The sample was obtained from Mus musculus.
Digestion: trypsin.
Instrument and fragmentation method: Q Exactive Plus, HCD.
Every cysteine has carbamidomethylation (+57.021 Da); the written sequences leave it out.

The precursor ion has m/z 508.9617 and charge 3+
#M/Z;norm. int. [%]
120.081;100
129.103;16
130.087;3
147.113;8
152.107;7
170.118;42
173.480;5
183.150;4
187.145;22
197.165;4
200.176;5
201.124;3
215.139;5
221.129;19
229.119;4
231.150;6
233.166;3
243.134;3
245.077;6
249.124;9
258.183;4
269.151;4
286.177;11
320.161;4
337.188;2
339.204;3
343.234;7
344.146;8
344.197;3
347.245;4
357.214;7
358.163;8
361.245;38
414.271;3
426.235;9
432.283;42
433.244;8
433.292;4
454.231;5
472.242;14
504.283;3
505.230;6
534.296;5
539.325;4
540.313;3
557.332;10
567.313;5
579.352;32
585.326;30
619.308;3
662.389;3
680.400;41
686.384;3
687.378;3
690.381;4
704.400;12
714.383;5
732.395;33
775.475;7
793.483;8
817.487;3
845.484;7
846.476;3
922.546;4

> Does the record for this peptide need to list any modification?
Yes. Mods: hydroxyisobutyrylation on K11.

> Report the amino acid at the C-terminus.
Lysine, symbol K.

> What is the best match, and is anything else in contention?
1. KVEDLFLTFAK(+86.04)K, probable, 90%

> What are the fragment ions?
y1 147.113
y2 361.245
y3 432.283
y4 579.352
y5 680.400
y6 793.483
y10+++ 433.244
b3 357.214
b4 472.242
b5 585.326
b6 732.395
b7 845.484
y1-H2O 129.103
y1-NH3 130.087
y2-H2O 343.234
y3-H2O 414.271
y5-H2O 662.389
y6-H2O 775.475
y7-H2O 922.546
y11-NH3++ 690.381
b3-H2O 339.204
b4-H2O 454.231
b5-H2O 567.313
b6-H2O 714.383
a2 200.176
a5 557.332
a6 704.400
a7 817.487
internal LT-CO 187.145
internal VE-CO 201.124
internal LT 215.139
internal TF-CO 221.129
internal VE 229.119
internal ED 245.077
internal TF 249.124
internal AK(+86.04)-CO 258.183
internal AK(+86.04) 286.177
internal TFA 320.161
internal VED 344.146
internal EDL 358.163
internal EDLF 505.230
internal TFAK(+86.04) 534.296
imm. F 120.081